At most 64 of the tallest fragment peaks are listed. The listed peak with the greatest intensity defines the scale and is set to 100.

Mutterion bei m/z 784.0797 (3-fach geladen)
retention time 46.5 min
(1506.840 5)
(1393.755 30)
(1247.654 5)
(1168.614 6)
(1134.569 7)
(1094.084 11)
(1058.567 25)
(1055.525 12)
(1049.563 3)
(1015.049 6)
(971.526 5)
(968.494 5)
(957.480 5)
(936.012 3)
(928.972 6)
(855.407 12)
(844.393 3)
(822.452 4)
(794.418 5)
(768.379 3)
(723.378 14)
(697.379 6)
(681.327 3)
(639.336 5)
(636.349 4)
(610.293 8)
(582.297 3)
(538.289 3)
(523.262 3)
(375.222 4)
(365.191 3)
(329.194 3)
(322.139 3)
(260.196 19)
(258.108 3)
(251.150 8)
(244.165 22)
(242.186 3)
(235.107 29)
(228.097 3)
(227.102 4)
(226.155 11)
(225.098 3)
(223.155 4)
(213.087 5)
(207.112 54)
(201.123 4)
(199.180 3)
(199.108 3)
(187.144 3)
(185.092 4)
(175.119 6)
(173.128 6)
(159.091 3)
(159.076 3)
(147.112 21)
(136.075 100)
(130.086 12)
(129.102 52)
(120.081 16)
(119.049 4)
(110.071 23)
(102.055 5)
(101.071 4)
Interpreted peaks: 147.112 [y1 +K], 260.196 [y2 +L], 375.222 [y3 +D], 538.289 [y4 +Y], 639.336 [y5 +T], 768.379 [y6 +E], 855.407 [y7 +S], 968.494 [y8 +I], 1055.525 [y9 +S], 1168.614 [y10 +L], 1393.755 [y12 +PK], 697.379 [y12++], 1506.840 [y13 +L], 822.452 [y14++ +H], 936.012 [y16++ +NL], 971.526 [y17++ +A], 1015.049 [y18++ +S], 1058.567 [y19++ +S], 1094.084 [y20++ +A], 235.107 [b2 +YA], 322.139 [b3 +S], 844.393 [b8], 957.480 [b9 +L], 129.102 [y1-H2O], 130.086 [y1-NH3], 242.186 [y2-H2O], 1049.563 [y19-H2O++], 207.112 [a2], 159.076 [int AS], 173.128 [int LS-CO], 201.123 [int LS], 223.155 [int LH-CO], 226.155 [int PK], 251.150 [int LH], 365.191 [int NLH], 102.055 [immonium E], 110.071 [immonium H], 136.075 [immonium Y]
First choice: YASSANLHLPKLSISETYDLK
Confidence in the match: 99%
Modifications: none
Elemental formula: C106H168N26O34
Share of listed intensity explained: 78%
Cleavages seen: 18 of 20
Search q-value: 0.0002
From protein: Alpha-1-antiproteinase (SERPINA1, P34955)
Protein positions: 302-322
Species: Bos taurus
Precursor neutral mass: 2349.217 Da
Order taken from the database: N6-L7, P10-K11

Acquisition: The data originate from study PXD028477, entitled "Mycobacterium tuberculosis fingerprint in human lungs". Organisms in this study: Homo sapiens and Mycobacterium tuberculosis H37Rv. Digestion enzyme: trypsin. Spectrometer: Q Exactive HF-X.